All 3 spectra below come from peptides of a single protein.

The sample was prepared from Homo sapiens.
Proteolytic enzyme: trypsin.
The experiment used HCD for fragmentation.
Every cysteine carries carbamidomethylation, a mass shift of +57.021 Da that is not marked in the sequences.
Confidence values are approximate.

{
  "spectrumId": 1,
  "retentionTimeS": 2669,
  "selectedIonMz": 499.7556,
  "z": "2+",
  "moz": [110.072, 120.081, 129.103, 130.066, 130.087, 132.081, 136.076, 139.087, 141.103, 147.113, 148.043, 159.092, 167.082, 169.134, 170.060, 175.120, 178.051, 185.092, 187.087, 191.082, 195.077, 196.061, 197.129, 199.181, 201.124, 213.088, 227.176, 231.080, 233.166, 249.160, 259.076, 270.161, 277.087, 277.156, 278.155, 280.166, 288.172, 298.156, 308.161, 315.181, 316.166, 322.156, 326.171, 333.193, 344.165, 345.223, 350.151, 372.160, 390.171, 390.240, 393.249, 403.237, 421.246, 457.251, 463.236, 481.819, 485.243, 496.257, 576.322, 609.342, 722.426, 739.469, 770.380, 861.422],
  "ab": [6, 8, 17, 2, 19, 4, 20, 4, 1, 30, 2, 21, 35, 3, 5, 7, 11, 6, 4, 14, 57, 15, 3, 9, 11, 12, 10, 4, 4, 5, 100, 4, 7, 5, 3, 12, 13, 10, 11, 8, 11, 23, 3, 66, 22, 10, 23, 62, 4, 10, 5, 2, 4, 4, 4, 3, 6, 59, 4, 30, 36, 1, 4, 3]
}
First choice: EM[+15.9949]LLYWK
Confidence in the match: 99%
Alternatives: none
Fragment matches: 147.113 = y1+ | 333.193 = y2+ | 496.257 = y3+ | 609.342 = y4+ | 722.426 = y5+ | 277.087 = b2+ | 390.171 = b3+ | 129.103 = y1-H2O+ | 130.087 = y1-NH3+ | 315.181 = y2-H2O+ | 316.166 = y2-NH3+ | 213.088 = b2-CH4SO+ | 259.076 = b2-H2O+ | 326.171 = b3-CH4SO+ | 372.160 = b3-H2O+ | 485.243 = b4-H2O+ | 199.181 = internal-LL-CO | 227.176 = internal-LL | 249.160 = internal-LY-CO | 277.156 = internal-LY | 322.156 = internal-YW-CO | 350.151 = internal-YW | 390.240 = internal-LLY | 463.236 = internal-LYW | 576.322 = internal-LLYW | 136.076 = immonium Y | 159.092 = immonium W

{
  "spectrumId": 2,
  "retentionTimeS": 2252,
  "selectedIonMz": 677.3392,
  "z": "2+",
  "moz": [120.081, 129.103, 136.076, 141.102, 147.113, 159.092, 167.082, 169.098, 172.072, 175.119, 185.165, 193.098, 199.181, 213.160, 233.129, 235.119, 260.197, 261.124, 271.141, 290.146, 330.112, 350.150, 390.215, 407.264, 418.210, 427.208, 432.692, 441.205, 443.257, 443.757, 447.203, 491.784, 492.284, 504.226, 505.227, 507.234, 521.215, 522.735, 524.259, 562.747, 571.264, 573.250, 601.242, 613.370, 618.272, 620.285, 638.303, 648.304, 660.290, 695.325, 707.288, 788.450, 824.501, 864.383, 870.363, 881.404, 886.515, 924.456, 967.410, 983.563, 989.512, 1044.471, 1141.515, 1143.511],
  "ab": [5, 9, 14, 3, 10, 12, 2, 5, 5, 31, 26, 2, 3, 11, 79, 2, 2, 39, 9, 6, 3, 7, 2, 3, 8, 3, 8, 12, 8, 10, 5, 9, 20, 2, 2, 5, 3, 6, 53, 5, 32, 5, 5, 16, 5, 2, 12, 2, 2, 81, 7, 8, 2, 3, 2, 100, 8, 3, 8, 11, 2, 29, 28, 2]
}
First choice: VLPYWGNPHDR
Confidence in the match: 99%
Alternatives: none
Fragment matches: 175.119 = y1+ | 290.146 = y2+ | 427.208 = y3+ | 524.259 = y4+ | 638.303 = y5+ | 695.325 = y6+ | 881.404 = y7+ | 441.205 = y7++ | 1044.471 = y8+ | 522.735 = y8++ | 1141.515 = y9+ | 571.264 = y9++ | 213.160 = b2+ | 507.234 = y4-NH3+ | 864.383 = y7-NH3+ | 432.692 = y7-NH3++ | 562.747 = y9-NH3++ | 185.165 = a2+ | 172.072 = internal-GN | 233.129 = internal-PY-CO | 235.119 = internal-PH | 261.124 = internal-PY | 350.150 = internal-YW | 447.203 = internal-PYW | 504.226 = internal-PYWG | 521.215 = internal-YWGN | 618.272 = internal-PYWGN | 136.076 = immonium Y | 159.092 = immonium W

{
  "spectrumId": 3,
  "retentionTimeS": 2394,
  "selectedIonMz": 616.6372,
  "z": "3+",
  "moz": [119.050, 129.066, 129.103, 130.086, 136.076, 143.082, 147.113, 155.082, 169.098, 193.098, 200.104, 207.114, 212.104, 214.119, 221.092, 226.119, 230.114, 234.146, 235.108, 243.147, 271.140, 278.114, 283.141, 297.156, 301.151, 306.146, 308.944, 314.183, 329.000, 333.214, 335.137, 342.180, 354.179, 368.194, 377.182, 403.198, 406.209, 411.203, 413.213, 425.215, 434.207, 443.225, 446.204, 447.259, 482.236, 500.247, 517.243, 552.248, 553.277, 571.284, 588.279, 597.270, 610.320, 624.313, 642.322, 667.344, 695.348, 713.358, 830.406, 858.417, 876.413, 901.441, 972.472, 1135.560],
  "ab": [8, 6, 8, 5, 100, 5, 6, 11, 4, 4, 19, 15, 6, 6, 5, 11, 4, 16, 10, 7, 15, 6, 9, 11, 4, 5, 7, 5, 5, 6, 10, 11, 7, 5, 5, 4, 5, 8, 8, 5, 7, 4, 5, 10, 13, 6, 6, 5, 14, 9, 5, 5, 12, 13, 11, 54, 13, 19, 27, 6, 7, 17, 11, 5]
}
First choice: AGAAAASAAAYAAYGYNVSK
Confidence in the match: 99%
Alternatives: none
Fragment matches: 147.113 = y1+ | 234.146 = y2+ | 333.214 = y3+ | 447.259 = y4+ | 610.320 = y5+ | 667.344 = y6+ | 830.406 = y7+ | 901.441 = y8+ | 972.472 = y9+ | 129.066 = b2+ | 200.104 = b3+ | 271.140 = b4+ | 342.180 = b5+ | 413.213 = b6+ | 500.247 = b7+ | 571.284 = b8+ | 642.322 = b9+ | 713.358 = b10+ | 876.413 = b11+ | 129.103 = y1-H2O+ | 130.086 = y1-NH3+ | 482.236 = b7-H2O+ | 553.277 = b8-H2O+ | 624.313 = b9-H2O+ | 695.348 = b10-H2O+ | 858.417 = b11-H2O+ | 243.147 = a4+ | 314.183 = a5+ | 143.082 = internal-AA | 193.098 = internal-YG-CO | 207.114 = internal-AY-CO | 212.104 = internal-AAS-H2O | 214.119 = internal-NV | 221.092 = internal-YG | 230.114 = internal-AAS | 235.108 = internal-AY | 278.114 = internal-YN | 283.141 = internal-NVS-H2O | 301.151 = internal-NVS | 306.146 = internal-AAY | 335.137 = internal-GYN | 377.182 = internal-YNV | 434.207 = internal-GYNV | 136.076 = immonium Y

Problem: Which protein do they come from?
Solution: Chromatin-remodeling ATPase INO80 (INO80, Q9ULG1).